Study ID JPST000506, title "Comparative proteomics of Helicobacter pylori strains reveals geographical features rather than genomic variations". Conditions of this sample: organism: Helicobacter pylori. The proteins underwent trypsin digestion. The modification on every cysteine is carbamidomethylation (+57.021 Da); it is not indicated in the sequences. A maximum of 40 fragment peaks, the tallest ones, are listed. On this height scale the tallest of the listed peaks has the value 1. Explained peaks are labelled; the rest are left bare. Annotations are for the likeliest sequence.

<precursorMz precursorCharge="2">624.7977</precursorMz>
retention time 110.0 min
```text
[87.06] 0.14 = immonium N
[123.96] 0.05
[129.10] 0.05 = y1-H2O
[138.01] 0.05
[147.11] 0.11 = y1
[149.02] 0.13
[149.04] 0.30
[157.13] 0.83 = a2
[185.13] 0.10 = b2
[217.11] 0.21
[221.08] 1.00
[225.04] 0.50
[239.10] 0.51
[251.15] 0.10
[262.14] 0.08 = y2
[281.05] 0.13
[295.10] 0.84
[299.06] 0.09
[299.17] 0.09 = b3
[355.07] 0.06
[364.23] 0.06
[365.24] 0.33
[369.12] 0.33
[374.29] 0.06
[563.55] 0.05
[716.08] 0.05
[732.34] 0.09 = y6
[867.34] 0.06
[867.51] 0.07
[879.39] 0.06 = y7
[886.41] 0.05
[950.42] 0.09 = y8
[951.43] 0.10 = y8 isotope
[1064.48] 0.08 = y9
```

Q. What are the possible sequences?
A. {"ALNAM(+15.99)QDNLDK": "strong"}